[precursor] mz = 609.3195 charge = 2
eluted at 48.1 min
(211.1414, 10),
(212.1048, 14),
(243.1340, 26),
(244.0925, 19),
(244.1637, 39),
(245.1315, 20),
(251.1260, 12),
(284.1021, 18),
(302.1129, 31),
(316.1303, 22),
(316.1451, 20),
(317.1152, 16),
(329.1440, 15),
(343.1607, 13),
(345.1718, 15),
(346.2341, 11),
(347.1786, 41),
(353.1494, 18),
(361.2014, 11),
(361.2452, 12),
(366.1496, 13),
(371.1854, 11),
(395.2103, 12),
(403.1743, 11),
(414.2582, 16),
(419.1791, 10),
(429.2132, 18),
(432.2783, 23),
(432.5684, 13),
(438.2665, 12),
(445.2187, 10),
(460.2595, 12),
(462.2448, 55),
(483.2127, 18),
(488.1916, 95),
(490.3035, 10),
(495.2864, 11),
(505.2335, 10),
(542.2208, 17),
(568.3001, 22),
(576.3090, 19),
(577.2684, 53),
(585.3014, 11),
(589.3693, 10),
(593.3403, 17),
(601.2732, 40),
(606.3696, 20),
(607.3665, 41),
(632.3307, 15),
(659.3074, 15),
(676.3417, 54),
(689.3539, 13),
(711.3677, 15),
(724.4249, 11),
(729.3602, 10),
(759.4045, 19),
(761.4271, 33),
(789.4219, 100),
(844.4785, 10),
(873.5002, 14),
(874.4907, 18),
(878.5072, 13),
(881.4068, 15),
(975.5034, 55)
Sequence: IEWLVDTWR
Probability: 99%
Alternatives: none
PTMs: none
Molecular formula: C58H84N14O15
Monoisotopic mass: 1216.6241 Da
Precursor mass error: +0.3 ppm
Explained intensity: 29%
Backbone bonds with an ion: 6 of 8
Fragment matches:
243.1340 → b2
361.2014 → y2
395.2103 → y6 2+
429.2132 → b3
445.2187 → y3-NH3
462.2448 → y3
577.2684 → y4
659.3074 → y5-NH3
676.3417 → y5
789.4219 → y6
975.5034 → y7

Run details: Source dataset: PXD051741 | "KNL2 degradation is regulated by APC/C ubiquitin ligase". Derived from Arabidopsis thaliana. GS-tagged KNL2 was affinity-purified on IgG magnetic beads from PSB-D cell extracts, separated by SDS-PAGE, and the gel lanes were sliced and digested in-gel with trypsin. Peptides were run on a C18 nanoLC coupled to a maXis plus UHR-QTOF with DDA and CID. Conditions of this sample: extract: IgG bead affinity purification, in-gel tryptic digest. Enzyme: trypsin. The mass spectrometer was maXis.